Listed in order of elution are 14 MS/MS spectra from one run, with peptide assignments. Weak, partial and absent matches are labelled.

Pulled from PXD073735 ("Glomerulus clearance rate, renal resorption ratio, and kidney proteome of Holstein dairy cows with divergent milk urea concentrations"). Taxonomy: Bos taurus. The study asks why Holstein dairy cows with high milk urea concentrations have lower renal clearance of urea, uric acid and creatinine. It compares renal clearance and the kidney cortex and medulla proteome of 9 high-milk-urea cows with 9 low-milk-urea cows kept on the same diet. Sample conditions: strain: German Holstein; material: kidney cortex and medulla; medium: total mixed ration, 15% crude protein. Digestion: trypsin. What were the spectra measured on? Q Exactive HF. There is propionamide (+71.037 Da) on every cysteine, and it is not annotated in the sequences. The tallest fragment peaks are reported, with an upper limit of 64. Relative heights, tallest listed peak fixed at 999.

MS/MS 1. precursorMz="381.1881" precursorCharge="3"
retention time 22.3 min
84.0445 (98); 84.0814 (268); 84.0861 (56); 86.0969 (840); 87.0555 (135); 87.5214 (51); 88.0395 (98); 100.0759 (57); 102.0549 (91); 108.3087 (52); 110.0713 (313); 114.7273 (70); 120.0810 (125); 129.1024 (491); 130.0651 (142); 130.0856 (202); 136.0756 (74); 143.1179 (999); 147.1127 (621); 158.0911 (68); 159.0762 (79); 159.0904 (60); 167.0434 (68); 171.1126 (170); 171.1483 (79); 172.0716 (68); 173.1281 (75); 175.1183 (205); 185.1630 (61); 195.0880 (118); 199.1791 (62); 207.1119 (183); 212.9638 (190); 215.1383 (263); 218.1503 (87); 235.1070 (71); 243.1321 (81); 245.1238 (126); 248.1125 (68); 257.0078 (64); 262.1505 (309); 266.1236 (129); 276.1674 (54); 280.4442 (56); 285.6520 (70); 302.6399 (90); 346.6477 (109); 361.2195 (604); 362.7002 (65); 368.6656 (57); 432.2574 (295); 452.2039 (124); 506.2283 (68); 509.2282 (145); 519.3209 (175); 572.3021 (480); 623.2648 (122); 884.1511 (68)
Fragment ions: 175.12 (y1), 262.15 (y2), 361.22 (y3), 432.26 (y4), 195.09 (b2), 266.12 (b3), 452.20 (b4), 509.23 (b5), 623.26 (b6), 158.09 (y1-NH3), 245.12 (y2-NH3), 248.11 (b3-H2O), 346.65 (b7-H2O++), 87.06 (N immonium), 110.07 (H immonium), 159.09 (W immonium)
Sequence: HGAWGNSAVSR
Confidence: near certain
Close rivals: none found
Monoisotopic mass: 1140.5425 Da
Error: +0.0 ppm
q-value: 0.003

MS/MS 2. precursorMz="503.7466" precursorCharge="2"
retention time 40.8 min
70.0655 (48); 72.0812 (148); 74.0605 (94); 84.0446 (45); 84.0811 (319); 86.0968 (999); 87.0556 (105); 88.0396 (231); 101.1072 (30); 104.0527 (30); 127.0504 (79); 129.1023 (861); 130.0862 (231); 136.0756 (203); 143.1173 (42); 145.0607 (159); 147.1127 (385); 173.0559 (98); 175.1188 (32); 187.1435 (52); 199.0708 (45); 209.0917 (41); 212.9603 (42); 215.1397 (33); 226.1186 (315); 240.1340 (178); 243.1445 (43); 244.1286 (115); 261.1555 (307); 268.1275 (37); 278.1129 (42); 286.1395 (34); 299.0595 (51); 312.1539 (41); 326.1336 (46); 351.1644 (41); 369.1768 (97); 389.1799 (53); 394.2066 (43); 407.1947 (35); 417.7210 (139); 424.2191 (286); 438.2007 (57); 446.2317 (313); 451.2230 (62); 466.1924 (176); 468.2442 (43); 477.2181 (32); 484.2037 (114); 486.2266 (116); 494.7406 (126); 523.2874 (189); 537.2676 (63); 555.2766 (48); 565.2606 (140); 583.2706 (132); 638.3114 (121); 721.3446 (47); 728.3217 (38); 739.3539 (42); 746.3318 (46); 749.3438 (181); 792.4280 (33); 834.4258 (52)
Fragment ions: 147.11 (y1), 261.16 (y2), 424.22 (y3), 523.29 (y4), 638.31 (y5), 721.34 (y6), 417.72 (y7++), 446.23 (y8++), 173.06 (b2), 286.14 (b3), 369.18 (b4), 484.20 (b5), 583.27 (b6), 746.33 (b7), 129.10 (y1-H2O), 130.09 (y1-NH3), 243.14 (y2-H2O), 244.13 (y2-NH3), 407.19 (y3-NH3), 268.13 (b3-H2O), 351.16 (b4-H2O), 466.19 (b5-H2O), 565.26 (b6-H2O), 728.32 (b7-H2O), 88.04 (a1), 145.06 (a2), 555.28 (a6), 494.74 (parent-H2O++), 199.07 (internal T(-h2o)D), 278.11 (internal YN), 312.15 (internal LT(-h2o)D), 72.08 (V immonium), 84.08 (K-NH3 immonium), 86.10 (L/I immonium), 87.06 (N immonium), 101.11 (K immonium), 136.08 (Y immonium)
Sequence: DGLT(-h2o)DVYNK
Confidence: very likely
Close rivals: none found
Monoisotopic mass: 1005.4767 Da
Error: +1.9 ppm
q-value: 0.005

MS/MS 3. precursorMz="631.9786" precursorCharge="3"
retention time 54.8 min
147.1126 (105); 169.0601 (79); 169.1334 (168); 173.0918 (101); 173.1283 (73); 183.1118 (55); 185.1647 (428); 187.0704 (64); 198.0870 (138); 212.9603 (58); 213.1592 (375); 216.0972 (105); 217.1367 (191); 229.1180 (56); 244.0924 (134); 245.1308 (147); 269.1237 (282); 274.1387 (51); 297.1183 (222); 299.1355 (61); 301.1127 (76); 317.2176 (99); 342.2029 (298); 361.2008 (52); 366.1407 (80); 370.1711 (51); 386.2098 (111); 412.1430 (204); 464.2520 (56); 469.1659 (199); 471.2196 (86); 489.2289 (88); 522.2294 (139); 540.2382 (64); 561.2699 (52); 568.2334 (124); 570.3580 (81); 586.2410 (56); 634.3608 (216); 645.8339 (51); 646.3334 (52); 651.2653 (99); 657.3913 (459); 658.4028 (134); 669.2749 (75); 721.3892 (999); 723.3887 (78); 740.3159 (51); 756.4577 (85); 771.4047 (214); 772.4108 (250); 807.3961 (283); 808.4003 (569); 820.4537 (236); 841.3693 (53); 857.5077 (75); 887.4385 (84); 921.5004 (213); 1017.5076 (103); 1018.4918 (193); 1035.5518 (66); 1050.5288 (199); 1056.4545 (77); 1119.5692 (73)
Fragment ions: 147.11 (y1), 317.22 (y3), 464.25 (y4), 634.36 (y6), 721.39 (y7), 361.20 (y7++), 820.45 (y8), 921.50 (y9), 1035.55 (y10), 187.07 (b2), 244.09 (b3), 586.24 (b7), 570.36 (y6-CH4SO), 657.39 (y7-CH4SO), 756.46 (y8-CH4SO), 857.51 (y9-CH4SO), 1119.57 (y11-NH3), 645.83 (y13-H2O++), 646.33 (y13-NH3++), 169.06 (b2-H2O), 297.12 (b4-H2O), 412.14 (b5-H2O), 469.17 (b6-H2O), 568.23 (b7-H2O), 669.27 (b8-H2O), 740.32 (b9-H2O), 841.37 (b10-H2O), 1056.45 (b12-H2O), 216.10 (a3), 274.14 (internal TAT), 301.11 (internal GGAN(deam))
Sequence: EGGAN(deam)GVTATNTVSGLM(ox)GLK
Confidence: near certain
Close rivals: none found
Monoisotopic mass: 1892.9150 Da
Error: -0.5 ppm
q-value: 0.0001

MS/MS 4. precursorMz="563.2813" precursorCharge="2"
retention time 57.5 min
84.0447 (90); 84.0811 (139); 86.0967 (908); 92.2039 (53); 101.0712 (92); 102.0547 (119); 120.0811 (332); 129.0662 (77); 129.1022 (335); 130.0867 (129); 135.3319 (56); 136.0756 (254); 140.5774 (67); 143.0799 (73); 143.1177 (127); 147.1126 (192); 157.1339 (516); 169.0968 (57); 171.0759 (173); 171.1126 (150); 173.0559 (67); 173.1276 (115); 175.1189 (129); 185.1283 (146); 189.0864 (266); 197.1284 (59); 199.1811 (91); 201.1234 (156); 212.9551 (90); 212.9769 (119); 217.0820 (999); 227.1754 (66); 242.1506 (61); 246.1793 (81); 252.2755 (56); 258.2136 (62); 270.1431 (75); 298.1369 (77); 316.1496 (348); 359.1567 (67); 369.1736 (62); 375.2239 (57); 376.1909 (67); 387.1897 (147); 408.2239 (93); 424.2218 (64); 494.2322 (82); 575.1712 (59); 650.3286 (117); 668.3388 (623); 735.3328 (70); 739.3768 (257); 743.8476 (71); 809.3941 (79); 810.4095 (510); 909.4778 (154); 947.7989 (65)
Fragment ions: 147.11 (y1), 408.22 (y4), 668.34 (y6), 739.38 (y7), 810.41 (y8), 909.48 (y9), 217.08 (b2), 316.15 (b3), 387.19 (b4), 129.10 (y1-H2O), 130.09 (y1-NH3), 298.14 (b3-H2O), 369.17 (b4-H2O), 189.09 (a2), 143.08 (internal AA), 143.12 (internal VA-CO), 171.11 (internal VA), 242.15 (internal VAA), 84.08 (K-NH3 immonium), 120.08 (F immonium)
Sequence: TDVAAP(ox)FGGFK
Confidence: likely
Close rivals: none found

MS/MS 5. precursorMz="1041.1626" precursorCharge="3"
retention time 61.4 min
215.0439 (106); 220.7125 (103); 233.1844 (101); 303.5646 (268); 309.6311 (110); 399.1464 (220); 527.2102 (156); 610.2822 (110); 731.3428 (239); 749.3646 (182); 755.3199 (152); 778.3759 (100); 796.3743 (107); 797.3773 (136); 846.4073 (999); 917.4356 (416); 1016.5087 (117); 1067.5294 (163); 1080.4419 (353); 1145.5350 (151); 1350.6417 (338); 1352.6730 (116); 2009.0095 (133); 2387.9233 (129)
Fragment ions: 749.36 (y8), 846.41 (y9), 917.44 (y10), 1016.51 (y11), 1145.54 (y12), 610.28 (b7), 796.37 (b9), 1067.53 (b12), 1350.64 (b15), 731.34 (y8-H2O), 778.38 (b9-H2O), 399.15 (internal PGED), 797.38 (b9 isotope)
Sequence: SPAPAEGSVGLTGPEPGEDAGVEVAPGPAAAEHP at M+1
Confidence: toss-up
Close rivals: none found

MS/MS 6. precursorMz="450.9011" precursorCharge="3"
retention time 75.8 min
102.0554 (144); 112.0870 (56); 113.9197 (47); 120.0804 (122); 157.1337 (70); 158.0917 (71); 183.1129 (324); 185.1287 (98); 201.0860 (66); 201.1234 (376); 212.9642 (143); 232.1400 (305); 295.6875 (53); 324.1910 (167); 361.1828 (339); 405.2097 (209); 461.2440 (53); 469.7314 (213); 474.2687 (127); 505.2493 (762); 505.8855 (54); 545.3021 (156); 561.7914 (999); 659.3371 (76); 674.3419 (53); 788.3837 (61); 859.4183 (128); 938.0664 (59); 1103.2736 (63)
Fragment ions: 232.14 (y2), 361.18 (y3), 474.27 (y4), 545.30 (y5), 405.21 (y7++), 469.73 (y8++), 505.25 (y9++), 561.79 (y10++), 158.09 (y1-NH3), 324.19 (b3-H2O), 788.38 (b7-H2O), 859.42 (b8-H2O), 102.06 (a1), 201.12 (a2), 157.13 (internal LA-CO), 185.13 (internal LA), 201.09 (internal AE), 112.09 (R-NH3 immonium)
Sequence: EVLAELEALEGR + a sodium ion in place of a proton (+21.982 Da) (site open)
Confidence: very likely
Close rivals: none found

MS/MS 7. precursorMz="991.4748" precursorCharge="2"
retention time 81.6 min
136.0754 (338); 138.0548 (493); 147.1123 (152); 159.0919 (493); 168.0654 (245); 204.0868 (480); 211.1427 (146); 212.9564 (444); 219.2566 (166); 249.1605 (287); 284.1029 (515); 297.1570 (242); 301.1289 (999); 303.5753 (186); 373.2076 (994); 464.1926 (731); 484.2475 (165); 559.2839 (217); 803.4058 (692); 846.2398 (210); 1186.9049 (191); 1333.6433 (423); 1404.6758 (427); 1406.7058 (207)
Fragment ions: 147.11 (y1), 373.21 (y3), 559.28 (y4), 803.41 (y6), 1333.64 (y11), 1404.68 (y12), 301.13 (b2), 464.19 (b3), 284.10 (b2-NH3), 211.14 (internal LP), 136.08 (Y immonium), 159.09 (W immonium)
Sequence: WNYIASSENLPFWPEK at M+1
Confidence: near certain
Close rivals: none found
Monoisotopic mass: 1979.9418 Da
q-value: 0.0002

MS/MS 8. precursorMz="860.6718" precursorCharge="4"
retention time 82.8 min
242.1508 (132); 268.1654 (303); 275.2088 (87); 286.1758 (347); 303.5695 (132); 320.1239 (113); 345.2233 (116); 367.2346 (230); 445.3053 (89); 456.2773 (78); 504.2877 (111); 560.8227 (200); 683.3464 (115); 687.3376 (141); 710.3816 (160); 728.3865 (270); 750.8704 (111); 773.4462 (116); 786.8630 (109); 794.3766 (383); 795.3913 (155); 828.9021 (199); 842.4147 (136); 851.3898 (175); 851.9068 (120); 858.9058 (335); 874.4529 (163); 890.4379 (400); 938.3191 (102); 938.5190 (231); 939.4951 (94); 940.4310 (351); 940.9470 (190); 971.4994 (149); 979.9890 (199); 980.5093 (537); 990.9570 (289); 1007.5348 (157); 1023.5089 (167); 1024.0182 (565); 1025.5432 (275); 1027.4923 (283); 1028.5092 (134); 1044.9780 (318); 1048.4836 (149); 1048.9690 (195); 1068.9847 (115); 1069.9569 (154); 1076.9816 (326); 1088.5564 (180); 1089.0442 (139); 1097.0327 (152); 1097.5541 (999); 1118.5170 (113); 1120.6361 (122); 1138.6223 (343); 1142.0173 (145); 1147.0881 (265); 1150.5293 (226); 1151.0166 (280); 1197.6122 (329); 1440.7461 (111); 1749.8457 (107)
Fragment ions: 345.22 (y3), 890.44 (y9), 1027.49 (y10), 750.87 (y14++), 794.38 (y15++), 858.91 (y16++), 940.43 (y17++), 990.96 (y18++), 1048.48 (y19++), 1076.98 (y20++), 1150.53 (y21++), 728.39 (b7), 938.52 (b9), 1025.54 (b10), 687.34 (y7-H2O), 1044.98 (y20-CH4SO++), 1118.52 (y21-CH4SO++), 1142.02 (y21-NH3++), 710.38 (b7-H2O), 1007.53 (b10-H2O), 504.29 (b10-H2O++), 1120.64 (b11-H2O), 560.82 (b11-H2O++), 1440.75 (b14-NH3), 320.12 (internal FGD)
Sequence: KELQAGTPLSLFGDTYESQVM(ox)VHGQGSSEGLR at M+2
Confidence: very likely
Close rivals: none found
Monoisotopic mass: 3436.6569 Da
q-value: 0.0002

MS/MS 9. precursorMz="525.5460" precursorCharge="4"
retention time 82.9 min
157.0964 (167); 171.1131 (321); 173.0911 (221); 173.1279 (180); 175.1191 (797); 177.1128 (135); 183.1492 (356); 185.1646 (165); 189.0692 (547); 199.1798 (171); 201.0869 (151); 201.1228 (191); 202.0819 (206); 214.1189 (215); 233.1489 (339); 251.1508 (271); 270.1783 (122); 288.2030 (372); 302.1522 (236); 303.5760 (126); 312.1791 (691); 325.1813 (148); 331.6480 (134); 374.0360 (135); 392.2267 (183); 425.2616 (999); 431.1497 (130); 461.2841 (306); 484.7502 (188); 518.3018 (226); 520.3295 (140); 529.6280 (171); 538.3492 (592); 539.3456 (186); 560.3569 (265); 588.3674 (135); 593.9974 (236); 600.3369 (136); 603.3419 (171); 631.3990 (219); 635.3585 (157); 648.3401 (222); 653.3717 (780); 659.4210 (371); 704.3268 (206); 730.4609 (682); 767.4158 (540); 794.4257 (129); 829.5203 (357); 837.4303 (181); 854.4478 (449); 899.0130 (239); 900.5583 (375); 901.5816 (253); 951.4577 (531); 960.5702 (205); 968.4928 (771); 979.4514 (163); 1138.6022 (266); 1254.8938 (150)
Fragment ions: 175.12 (y1), 312.18 (y2), 425.26 (y3), 538.35 (y4), 653.37 (y5), 767.42 (y6), 854.45 (y7), 968.49 (y8), 484.75 (y8++), 1138.60 (y10), 529.63 (y14+++), 899.01 (y16++), 189.07 (b2), 302.15 (b3), 325.18 (b6++), 960.57 (b9), 635.36 (y5-H2O), 837.43 (y7-NH3), 951.46 (y8-NH3), 171.11 (internal GL), 202.08 (internal NS), 214.12 (internal VN), 251.15 (internal IH), 431.15 (internal NSND), 461.28 (internal LPIH), 560.36 (internal PIHLV), 659.42 (internal PIHLVV)
Sequence: MGLPIHLVVAVNSNDIIHR at M+1
Confidence: near certain
Close rivals: none found
Monoisotopic mass: 2097.1517 Da
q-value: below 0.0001

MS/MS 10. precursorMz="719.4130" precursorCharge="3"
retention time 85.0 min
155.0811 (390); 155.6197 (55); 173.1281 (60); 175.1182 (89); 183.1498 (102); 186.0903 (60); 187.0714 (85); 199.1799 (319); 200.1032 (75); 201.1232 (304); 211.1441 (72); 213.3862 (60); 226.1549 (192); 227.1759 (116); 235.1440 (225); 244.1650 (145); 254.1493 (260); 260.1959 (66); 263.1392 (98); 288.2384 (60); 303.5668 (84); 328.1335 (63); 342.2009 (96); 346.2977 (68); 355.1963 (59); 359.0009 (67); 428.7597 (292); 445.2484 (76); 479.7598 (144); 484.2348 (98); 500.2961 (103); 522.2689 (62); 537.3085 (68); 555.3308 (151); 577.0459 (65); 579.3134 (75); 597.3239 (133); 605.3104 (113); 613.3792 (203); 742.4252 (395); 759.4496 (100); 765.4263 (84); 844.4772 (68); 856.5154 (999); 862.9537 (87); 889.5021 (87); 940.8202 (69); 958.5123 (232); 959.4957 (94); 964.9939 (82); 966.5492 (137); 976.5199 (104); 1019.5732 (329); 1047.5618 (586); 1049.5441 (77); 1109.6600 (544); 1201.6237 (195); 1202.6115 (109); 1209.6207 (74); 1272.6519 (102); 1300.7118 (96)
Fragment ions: 260.20 (y2), 759.45 (y7), 856.52 (y8), 428.76 (y8++), 1109.66 (y11), 555.33 (y11++), 500.30 (b4), 613.38 (b5), 742.43 (b6), 889.50 (b7), 445.25 (b7++), 976.52 (b8), 1047.56 (b9), 1201.62 (b11), 1300.71 (b12), 958.51 (b8-H2O), 959.50 (b8-NH3), 479.76 (b8-H2O++), 155.08 (internal PG), 199.18 (internal LL-CO), 227.18 (internal LL), 254.15 (internal PGV), 342.20 (internal VEL), 355.20 (internal GVPT), 597.32 (internal PTGVEL)
Sequence: RVPFLEFSAPGVPTGVELLK
Confidence: very likely
Close rivals: none found
Monoisotopic mass: 2155.2041 Da
Error: +6.0 ppm
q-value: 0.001

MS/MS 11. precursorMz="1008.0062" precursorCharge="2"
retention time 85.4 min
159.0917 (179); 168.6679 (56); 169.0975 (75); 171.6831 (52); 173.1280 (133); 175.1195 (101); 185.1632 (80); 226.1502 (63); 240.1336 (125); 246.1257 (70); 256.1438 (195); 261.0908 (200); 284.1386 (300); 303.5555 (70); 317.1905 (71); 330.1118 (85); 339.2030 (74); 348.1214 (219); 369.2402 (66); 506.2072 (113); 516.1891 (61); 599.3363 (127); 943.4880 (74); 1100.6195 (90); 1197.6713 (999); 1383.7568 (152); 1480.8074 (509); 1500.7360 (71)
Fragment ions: 175.12 (y1), 317.19 (y3), 1100.62 (y11), 1197.67 (y12), 599.34 (y12++), 1383.76 (y13), 1480.81 (y14), 261.09 (b2), 348.12 (b3), 330.11 (b3-H2O), 516.19 (b4-H2O), 256.14 (internal WP-CO), 284.14 (internal WP), 159.09 (W immonium)
Sequence: MESWPWPSGGAWLLVAAR at M+1
Confidence: very likely
Close rivals: none found
Monoisotopic mass: 2012.9931 Da
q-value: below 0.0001

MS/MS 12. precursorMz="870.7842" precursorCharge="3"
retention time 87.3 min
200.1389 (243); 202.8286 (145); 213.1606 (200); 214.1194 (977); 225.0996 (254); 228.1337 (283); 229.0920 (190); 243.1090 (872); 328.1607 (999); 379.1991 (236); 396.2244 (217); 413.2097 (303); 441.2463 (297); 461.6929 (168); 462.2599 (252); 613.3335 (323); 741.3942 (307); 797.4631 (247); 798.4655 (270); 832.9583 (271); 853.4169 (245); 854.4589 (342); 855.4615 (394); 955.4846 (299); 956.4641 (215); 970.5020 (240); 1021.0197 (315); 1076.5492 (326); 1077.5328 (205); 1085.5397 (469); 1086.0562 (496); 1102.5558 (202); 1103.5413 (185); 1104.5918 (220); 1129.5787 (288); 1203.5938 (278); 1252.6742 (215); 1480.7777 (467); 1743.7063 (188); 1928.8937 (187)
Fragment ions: 243.11 (y2), 413.21 (y4), 613.33 (y6), 741.39 (y7), 854.46 (y8), 1480.78 (y14), 832.96 (y16++), 970.50 (y18++), 1021.02 (y19++), 1085.54 (y20++), 214.12 (b2), 328.16 (b3), 441.25 (b4), 225.10 (y2-H2O), 1076.55 (y20-H2O++), 200.14 (internal NI-CO), 228.13 (internal NI), 229.09 (internal NN)
Sequence: VNNIETGW(diox)ALGATFHLLQSLGISH
Confidence: very likely
Close rivals: none found
Monoisotopic mass: 2609.3238 Da
Error: +2.7 ppm
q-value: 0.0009

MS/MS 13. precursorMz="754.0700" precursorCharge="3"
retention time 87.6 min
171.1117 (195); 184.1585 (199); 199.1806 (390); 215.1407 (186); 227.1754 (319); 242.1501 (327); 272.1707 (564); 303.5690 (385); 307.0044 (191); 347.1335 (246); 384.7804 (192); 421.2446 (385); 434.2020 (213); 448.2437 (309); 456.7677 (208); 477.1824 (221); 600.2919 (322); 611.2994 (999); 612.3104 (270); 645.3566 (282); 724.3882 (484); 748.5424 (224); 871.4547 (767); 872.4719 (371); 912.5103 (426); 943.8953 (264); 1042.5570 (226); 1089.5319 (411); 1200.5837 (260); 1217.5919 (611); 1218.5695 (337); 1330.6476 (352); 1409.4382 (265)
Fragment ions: 448.24 (y4), 611.30 (y5), 724.39 (y6), 871.45 (y7), 1089.53 (y8), 1217.59 (y9), 1330.65 (y10), 227.18 (b2), 645.36 (b6), 600.29 (y9-H2O++), 912.51 (b9-H2O), 199.18 (a2), 171.11 (internal IG), 215.14 (internal TL), 242.15 (internal LQ), 347.13 (internal QW(diox))
Sequence: IIM(ox)IGTLTALQW(diox)FIYDSVK
Confidence: very likely
Close rivals: none found
Monoisotopic mass: 2259.1861 Da
Error: +0.9 ppm
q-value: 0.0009

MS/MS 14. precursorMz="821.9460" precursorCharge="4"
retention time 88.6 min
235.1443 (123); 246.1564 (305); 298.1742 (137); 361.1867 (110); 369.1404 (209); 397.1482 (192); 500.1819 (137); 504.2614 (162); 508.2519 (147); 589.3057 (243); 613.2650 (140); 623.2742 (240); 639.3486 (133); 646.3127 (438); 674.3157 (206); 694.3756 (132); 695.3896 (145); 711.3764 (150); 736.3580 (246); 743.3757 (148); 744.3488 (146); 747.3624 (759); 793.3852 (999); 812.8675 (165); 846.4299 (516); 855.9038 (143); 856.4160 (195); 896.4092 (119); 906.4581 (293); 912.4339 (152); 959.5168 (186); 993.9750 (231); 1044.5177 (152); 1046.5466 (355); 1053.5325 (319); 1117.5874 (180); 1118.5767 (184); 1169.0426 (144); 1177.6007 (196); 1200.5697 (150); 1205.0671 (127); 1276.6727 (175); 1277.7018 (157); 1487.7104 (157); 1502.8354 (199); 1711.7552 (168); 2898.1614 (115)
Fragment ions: 246.16 (y2), 361.19 (y3), 508.25 (y4), 623.27 (y5), 736.36 (y6), 793.39 (y7), 906.46 (y8), 1053.53 (y9), 1118.58 (y21++), 1177.60 (b11), 589.31 (b11++), 1276.67 (b12), 695.39 (b13++), 1502.84 (b14), 298.17 (internal PVT)
Sequence: GIPLTLSHQTEVILPVTGSSSIFLGIDFDAR at M+1
Confidence: very likely
Close rivals: none found
Monoisotopic mass: 3282.7500 Da
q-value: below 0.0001